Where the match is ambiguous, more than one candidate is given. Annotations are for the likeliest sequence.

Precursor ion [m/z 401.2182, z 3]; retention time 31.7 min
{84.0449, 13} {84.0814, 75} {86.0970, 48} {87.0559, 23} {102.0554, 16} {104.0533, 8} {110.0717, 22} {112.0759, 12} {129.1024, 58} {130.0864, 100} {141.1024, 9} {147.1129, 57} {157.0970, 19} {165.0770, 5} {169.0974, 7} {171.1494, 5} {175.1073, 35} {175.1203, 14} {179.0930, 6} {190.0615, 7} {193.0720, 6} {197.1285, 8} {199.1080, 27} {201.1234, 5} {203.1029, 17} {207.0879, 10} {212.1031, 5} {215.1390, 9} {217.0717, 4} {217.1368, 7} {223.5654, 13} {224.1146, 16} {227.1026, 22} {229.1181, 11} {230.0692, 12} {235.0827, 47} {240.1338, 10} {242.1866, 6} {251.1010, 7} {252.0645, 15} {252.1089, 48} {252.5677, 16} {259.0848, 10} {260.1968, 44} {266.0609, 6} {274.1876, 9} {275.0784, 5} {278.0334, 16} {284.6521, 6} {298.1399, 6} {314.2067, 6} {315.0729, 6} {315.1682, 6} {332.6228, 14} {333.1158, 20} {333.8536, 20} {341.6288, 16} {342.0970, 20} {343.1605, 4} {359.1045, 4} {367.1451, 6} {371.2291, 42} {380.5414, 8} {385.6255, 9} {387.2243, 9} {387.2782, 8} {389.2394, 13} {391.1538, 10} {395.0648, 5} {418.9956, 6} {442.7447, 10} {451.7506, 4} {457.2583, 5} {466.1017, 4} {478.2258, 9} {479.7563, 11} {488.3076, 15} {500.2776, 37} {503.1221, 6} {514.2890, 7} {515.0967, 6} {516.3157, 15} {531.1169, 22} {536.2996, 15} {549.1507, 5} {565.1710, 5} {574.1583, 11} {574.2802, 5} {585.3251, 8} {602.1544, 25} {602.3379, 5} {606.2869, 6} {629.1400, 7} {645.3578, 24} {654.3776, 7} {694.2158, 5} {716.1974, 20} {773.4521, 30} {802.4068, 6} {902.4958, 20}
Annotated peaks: y1 +R = 175.1203, y2 +V = 274.1876, y4 +EL = 516.3157, y5 +E = 645.3578, y6 +K = 773.4521, y7 +E = 902.4958, y7++ = 451.7506, y8++ +P = 500.2776, y8+++ = 333.8536, b2 +TT = 203.1029, y7-H2O++ = 442.7447, a2 = 175.1073, immonium E-H2O = 84.0449, immonium K-NH3 = 84.0814, immonium L/I = 86.0970, immonium E = 102.0554
Candidate: TTPEKEELVR
Reliability: firm, 99%
Next best: none in contention
PTMs: none; Molecular formula: C51H88N14O19; Precursor mass error: -1.9 ppm; Cleavages seen: 7 of 9; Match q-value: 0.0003; Precursor neutral mass: 1200.633 Da; Stretches of unproven order: E7-L8

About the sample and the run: Organism: Segatella baroniae B14. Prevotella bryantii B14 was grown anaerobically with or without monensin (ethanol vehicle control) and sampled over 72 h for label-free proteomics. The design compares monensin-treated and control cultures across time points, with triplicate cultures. Sample details: strain: B14; material: cells; medium: M2-B. The peptides come from proteins digested with trypsin. Which instrument and fragmentation? Q Exactive HF and HCD.